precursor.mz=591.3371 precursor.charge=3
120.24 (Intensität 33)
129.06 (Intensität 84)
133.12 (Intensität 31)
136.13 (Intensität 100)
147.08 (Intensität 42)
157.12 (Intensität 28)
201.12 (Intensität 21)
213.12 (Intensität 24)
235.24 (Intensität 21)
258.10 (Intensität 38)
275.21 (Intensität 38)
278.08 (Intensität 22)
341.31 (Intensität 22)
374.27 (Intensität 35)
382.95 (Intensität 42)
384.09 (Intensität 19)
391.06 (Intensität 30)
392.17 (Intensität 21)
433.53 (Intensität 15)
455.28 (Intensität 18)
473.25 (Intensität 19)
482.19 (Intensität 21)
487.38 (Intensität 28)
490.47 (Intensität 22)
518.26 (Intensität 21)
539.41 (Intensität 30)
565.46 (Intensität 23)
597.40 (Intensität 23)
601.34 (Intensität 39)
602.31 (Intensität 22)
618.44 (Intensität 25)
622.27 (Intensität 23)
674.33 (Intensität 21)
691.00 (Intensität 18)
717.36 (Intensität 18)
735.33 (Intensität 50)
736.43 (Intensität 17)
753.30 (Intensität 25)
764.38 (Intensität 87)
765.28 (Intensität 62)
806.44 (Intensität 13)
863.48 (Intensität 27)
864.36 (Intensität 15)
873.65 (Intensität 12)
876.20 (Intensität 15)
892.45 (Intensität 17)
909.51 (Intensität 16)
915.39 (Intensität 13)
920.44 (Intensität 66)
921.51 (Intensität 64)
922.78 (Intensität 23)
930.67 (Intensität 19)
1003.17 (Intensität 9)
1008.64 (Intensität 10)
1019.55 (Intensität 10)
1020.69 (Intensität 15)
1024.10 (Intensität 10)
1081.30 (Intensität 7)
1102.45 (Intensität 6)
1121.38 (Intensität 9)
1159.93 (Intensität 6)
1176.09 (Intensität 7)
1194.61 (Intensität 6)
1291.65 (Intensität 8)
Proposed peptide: LGPDVGLTVGVYNLVQK
Assignment confidence: firm, 99%
Modified residues: none
Elemental formula: C81H134N20O24
Matched intensity: 45%
Cleavages seen: 11 of 16
Assignments: 129.06 is y1-H2O, 136.13 is imm Y, 147.08 is y1, 275.21 is y2, 374.27 is y3, 382.95 is y6^2+ or b4, 455.28 is b10^2+, 482.19 is b5, 487.38 is y4, 539.41 is b6, 601.34 is y5, 691.00 is b14-H2O^2+, 753.30 is b8 or y14^2+, 764.38 is y6, 863.48 is y7, 864.36 is y7 isotope, 909.51 is b10, 920.44 is y8, 1008.64 is b11, 1019.55 is y9, 1102.45 is y10-H2O

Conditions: Sample source (organism): Xenopus laevis. The peptides result from digestion with trypsin. Acquired on Orbitrap Fusion with HCD. The fragment scans are low resolution (about ±0.5 m/z).